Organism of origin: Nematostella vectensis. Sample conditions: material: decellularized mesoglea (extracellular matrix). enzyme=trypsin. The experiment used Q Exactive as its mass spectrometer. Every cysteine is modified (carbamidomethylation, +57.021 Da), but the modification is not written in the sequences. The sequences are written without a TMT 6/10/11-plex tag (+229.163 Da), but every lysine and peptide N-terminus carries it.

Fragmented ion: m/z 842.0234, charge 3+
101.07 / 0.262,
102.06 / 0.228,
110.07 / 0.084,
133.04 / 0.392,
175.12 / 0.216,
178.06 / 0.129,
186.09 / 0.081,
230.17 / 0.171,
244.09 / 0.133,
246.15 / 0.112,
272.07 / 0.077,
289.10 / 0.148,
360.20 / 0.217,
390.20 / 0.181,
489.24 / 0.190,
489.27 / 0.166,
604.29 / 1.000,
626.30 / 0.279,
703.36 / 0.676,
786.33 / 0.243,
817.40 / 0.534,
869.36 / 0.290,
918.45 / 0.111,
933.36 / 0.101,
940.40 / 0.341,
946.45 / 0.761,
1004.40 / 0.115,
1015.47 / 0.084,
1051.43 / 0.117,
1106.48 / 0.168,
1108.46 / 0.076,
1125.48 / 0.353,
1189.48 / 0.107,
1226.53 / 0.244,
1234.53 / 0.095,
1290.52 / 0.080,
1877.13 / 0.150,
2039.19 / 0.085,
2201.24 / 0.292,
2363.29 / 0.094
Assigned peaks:
604.29,b3
946.45,b6
703.36,b4
817.40,b5
133.04,imm. C(cam)
1125.48,y10-CH4SO
940.40,y8-CH4SO
869.36,y7-CH4SO
626.30,y5
101.07,imm. Q
1226.53,y11-CH4SO
786.33,y6
102.06,imm. E
360.20,y3
175.12,y1
489.24,y4
390.20,b1
230.17,whole tag
1106.48,b7
489.27,b2
289.10,CQ internal
244.09,NE internal
1004.40,y8
246.15,y2
918.45,a6
1189.48,y10
933.36,y7
1234.53,b8
110.07,imm. H
186.09,GQ internal
1290.52,y11
Proposed sequence: CVDVNECQTGQAM(ox)CHENAR
Confidence: very high, 99%
Mods: oxidation on M13 | Chemical formula: C94[13C]4H159N32[15N]O37S4 | Monoisotopic mass: 2523.0562 Da | Precursor error: -3.1 ppm | Bond coverage: 17 of 18 | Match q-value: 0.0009 | Organism: Nematostella vectensis | Observed mass: 2523.048 Da | Termini: one end was not made by the enzyme